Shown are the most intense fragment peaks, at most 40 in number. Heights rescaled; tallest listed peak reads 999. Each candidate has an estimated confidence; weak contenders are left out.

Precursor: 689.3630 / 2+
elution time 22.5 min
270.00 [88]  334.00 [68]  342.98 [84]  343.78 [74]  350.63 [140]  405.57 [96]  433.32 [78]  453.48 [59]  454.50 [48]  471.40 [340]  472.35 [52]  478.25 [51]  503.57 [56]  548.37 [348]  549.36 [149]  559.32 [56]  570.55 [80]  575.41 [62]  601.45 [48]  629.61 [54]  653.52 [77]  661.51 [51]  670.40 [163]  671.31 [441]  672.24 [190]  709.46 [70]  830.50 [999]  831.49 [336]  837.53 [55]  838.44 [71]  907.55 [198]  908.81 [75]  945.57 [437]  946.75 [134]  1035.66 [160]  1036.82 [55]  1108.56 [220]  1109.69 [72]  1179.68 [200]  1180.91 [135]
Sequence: VVAYDPYVQPAR (0.99)
Precursor error: +1.9 ppm; Intensity explained: 63%; Bond coverage: 7 of 11; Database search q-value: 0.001; Protein match: D-3-phosphoglycerate dehydrogenase (serA, A0ABM5QZF8); Position in protein: 168-179; Neutral mass: 1376.711 Da
Labelled peaks:
- y7, 830.50
- y8, 945.57
- b5, 548.37
- y4, 471.40
- y7 M+1, 831.49
- y9, 1108.56
- y10, 1179.68
- b8, 907.55
- b9, 1035.66
- b5 M+1, 549.36
- y8 M+1, 946.75
- y5, 570.55
- b4, 433.32
- y9 M+1, 1109.69
- y4-H2O, 453.48
- b9 M+1, 1036.82
- y4 M+1, 472.35

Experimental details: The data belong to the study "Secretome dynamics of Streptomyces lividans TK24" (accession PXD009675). The biological source of the sample is Streptomyces lividans TK24. Experimental condition: strain: TK24; material: culture supernatant (secretome); medium: minimal medium; time: late-log exponential phase; method: in-solution digestion. Digestion was done with trypsin. Ions fragmented via CID. The fragment scans are low resolution (about ±0.5 m/z).